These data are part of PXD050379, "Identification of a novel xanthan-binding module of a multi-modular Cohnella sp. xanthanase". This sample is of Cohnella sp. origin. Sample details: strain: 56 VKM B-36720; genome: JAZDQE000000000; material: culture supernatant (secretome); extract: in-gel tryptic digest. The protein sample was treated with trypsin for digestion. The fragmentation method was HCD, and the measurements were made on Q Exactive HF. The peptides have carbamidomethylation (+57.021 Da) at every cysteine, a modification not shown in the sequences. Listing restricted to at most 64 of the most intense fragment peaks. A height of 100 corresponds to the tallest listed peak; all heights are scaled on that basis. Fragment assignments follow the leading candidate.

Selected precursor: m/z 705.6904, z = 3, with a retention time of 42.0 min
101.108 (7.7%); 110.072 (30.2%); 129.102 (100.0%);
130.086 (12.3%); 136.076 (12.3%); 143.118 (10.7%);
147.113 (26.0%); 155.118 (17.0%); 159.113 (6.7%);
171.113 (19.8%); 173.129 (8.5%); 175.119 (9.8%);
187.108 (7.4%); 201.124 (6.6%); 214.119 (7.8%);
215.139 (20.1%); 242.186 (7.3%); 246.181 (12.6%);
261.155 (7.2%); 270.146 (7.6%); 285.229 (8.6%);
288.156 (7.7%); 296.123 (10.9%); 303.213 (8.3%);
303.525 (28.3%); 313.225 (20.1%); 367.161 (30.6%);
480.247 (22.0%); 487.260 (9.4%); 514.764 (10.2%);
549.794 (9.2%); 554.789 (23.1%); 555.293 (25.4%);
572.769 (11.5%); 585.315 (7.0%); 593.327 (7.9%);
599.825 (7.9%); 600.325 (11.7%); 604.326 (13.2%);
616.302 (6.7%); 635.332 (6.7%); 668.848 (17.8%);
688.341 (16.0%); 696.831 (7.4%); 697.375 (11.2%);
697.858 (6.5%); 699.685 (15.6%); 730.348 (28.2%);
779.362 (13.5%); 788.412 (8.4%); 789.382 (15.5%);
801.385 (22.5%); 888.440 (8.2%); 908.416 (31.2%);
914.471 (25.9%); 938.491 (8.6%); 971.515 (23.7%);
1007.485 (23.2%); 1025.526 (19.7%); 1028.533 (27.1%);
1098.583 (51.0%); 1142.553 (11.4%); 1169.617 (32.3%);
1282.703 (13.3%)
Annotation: 175.12 y1 +R | 487.26 y4 +TPN | 616.30 y5 +E | 779.36 y6 +Y | 908.42 y7 +E | 1007.49 y8 +V | 572.77 y9^2 +H | 971.52 b9 | 554.79 b10^2 +H | 604.33 b11^2 +V | 668.85 b12^2 +E | 480.25 b4-H2O | 699.69 parent-H2O^3 | 110.07 imm H | 136.08 imm Y | 555.29 b10^2 M+1
Putative peptide: (+42.01)-ERGITISTAHVEYETPNR (confidence 0.25)